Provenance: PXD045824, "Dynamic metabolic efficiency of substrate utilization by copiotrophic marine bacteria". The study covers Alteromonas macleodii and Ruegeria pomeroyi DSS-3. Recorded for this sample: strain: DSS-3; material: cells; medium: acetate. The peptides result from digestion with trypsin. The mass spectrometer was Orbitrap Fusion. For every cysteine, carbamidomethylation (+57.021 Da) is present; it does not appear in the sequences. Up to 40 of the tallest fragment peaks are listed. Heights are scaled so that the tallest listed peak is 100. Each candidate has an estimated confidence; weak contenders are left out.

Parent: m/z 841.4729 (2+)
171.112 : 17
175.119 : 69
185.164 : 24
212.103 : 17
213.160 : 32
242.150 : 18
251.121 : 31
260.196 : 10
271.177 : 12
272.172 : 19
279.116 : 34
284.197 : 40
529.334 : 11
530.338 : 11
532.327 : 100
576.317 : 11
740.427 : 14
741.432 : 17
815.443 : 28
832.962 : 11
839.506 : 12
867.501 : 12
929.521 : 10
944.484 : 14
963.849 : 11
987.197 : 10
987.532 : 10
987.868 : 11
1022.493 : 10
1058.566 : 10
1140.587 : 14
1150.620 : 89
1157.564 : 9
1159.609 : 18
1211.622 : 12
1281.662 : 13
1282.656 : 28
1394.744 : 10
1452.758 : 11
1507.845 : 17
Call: LVAVAAGREPADMIIR (99%)
Modified residues: none; Formula: C73H128N22O21S; Monoisotopic mass: 1680.9345 Da; Mass error: -1.9 ppm; Cleavages seen: 8 of 15; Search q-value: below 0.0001; Source protein: Adenine deaminase (ade, Q5LM18); Location: 16-31; Neutral mass: 1680.931 Da
Ion assignments: y1 = 175.119 | y4 = 532.327 | y7 = 815.443 | y8 = 944.484 | b2 = 213.160 | b3 = 284.197 | b9 = 867.501 | b12 = 1150.620 | b13 = 1281.662 | b14 = 1394.744 | y2-17 = 271.177 | y10-17 = 1140.587 | y11-17 = 1211.622 | y12-17 = 1282.656 | y14-17 = 1452.758 | a2 = 185.164 | a9 = 839.506 | p-17^2 = 832.962 | int VA = 171.112 | int AVA = 242.150